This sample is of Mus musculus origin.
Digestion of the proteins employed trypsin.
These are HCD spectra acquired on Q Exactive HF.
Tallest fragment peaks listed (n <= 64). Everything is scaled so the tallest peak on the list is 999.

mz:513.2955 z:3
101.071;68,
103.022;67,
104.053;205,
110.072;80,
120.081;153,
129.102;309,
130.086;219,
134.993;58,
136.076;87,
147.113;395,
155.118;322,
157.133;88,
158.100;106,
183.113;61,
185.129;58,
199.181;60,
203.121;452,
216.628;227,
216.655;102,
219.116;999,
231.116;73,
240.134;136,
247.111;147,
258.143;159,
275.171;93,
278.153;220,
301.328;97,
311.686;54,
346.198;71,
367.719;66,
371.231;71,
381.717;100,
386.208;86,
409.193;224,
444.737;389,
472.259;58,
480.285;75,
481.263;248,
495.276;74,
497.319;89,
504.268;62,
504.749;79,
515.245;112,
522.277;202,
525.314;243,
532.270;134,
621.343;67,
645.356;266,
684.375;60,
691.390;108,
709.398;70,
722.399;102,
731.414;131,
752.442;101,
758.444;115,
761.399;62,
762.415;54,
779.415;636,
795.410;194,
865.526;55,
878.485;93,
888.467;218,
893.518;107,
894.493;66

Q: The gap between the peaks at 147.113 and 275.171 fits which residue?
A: Gap 128.058: glutamine (Q), residue mass 128.059.

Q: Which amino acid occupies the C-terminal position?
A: K, that is, lysine.

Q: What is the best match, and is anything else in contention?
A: PRLSAPSALLQEQK (very strong)

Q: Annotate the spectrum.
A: 147.113 (y1+), 129.102 (y1-H2O+), 645.356 (y5+), 525.314 (b5+), 130.086 (y1-NH3+), 258.143 (y2-NH3+), 532.270 (y4+), 758.444 (y6+), 515.245 (y4-NH3+), 691.390 (b7-H2O+), 893.518 (b9+), 381.717 (b8-H2O++), 275.171 (y2+), 497.319 (a5+), 346.198 (b7-H2O++), 709.398 (b7+), 101.071 (imm. Q), 865.526 (a9+), 311.686 (b6++)

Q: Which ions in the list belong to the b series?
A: b5, b6, b7 and b9.

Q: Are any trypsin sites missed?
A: Yes, 1; the enzyme did not cut after R2.

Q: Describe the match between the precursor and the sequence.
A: With a calculated m/z of 513.2947, the error comes to +1.5 ppm.